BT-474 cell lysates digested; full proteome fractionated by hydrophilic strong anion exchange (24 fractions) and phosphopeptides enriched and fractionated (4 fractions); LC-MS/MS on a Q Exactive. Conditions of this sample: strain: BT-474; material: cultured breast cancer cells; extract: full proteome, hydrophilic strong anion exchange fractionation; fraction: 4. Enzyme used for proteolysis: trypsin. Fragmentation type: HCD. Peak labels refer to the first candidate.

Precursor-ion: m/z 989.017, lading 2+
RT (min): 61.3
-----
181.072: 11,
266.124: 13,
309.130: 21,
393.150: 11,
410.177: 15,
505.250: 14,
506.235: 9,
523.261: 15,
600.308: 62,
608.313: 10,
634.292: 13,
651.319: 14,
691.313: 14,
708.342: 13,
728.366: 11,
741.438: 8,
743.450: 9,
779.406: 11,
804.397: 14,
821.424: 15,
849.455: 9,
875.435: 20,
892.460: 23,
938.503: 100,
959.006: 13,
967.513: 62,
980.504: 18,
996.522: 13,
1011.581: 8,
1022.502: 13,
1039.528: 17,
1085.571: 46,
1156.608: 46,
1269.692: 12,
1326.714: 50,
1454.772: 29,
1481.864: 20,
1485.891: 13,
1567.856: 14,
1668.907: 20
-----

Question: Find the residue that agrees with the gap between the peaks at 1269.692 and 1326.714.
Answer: Here the gap is 57.022, a match for glycine (G) with its residue mass of 57.021.

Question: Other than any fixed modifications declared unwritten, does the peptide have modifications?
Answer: Yes. Reportable: carbamylation on the N-terminus.

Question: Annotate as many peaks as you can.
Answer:
ion	m/z
y5	600.308
y6 +Q	728.366
y8 +PL	938.503
y9 +F	1085.571
y10 +A	1156.608
y11 +L	1269.692
y12 +G	1326.714
y13 +Q	1454.772
y14 +L	1567.856
y15 +T	1668.907
b1 +[Carbamyl]-H	181.072
b2 +Q	309.130
b3 +T	410.177
b4 +L	523.261
b5 +Q	651.319
b6 +G	708.342
b7 +L	821.424
b8 +A	892.460
b9 +F	1039.528
b3-NH3	393.150
b4-H2O	505.250
b4-NH3	506.235
b5-NH3	634.292
b6-NH3	691.313
b7-NH3	804.397
b8-NH3	875.435
b9-NH3	1022.502
precursor-NH3 2+	980.504

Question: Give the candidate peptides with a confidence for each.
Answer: [Carbamyl]-HQTLQGLAFPLQPEAQR (99%)

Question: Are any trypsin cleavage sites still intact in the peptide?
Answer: No, none.

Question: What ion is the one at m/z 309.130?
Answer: The signal at m/z 309.130 is annotated b2: the first 2 residues (HQ), charge 1+.

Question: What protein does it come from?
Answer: Twinfilin-2 (TWF2, Q6IBS0), residues 172 to 188.